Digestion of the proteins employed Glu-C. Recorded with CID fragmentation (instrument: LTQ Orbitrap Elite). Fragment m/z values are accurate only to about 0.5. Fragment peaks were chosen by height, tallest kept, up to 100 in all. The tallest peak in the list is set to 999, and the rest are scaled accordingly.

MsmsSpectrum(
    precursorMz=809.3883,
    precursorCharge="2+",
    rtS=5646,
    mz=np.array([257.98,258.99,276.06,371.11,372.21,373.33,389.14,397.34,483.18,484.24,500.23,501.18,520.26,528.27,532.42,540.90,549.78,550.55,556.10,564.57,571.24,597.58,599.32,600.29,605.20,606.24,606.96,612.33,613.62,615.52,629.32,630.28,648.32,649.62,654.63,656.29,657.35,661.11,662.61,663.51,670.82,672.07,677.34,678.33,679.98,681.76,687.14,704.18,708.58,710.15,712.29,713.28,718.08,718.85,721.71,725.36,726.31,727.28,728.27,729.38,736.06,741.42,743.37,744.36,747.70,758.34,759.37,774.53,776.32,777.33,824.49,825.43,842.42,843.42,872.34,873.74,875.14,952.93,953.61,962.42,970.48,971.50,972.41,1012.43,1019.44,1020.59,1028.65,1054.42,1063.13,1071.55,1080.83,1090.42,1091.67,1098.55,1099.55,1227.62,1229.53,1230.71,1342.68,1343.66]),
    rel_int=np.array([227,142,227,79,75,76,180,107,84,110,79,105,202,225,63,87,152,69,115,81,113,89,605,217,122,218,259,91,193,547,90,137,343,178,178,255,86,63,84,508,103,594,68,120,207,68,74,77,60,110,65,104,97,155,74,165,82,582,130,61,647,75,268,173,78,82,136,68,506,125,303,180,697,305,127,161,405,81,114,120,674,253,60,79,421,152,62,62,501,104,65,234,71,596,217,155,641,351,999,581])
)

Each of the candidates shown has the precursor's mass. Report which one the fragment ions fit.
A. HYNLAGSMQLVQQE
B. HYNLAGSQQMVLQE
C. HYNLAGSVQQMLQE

Best fit: C
Matched b and y ions per candidate: 14 for A, 18 for B and 23 for C.

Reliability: 99%
Peak labels:
276.06	y2
371.11	y3-H2O
389.14	y3
500.23	a4
520.26	y4
528.27	b4
571.24	a5
599.32	b5
600.29	b5 iso1
615.52	b11^2
630.28	y5-H2O
648.32	y5
656.29	b6
657.35	b6 iso1
672.07	b12^2
725.36	b7-H2O
736.06	b13^2
743.37	b7
758.34	y6-H2O
759.37	y6-NH3
776.32	y6
777.33	y6 iso1
842.42	b8
843.42	b8 iso1
962.42	y8
970.48	b9
971.50	b9 iso1
1019.44	y9
1020.59	y9 iso1
1090.42	y10
1098.55	b10
1099.55	b10 iso1
1229.53	b11
1230.71	b11 iso1
1342.68	b12
1343.66	b12 iso1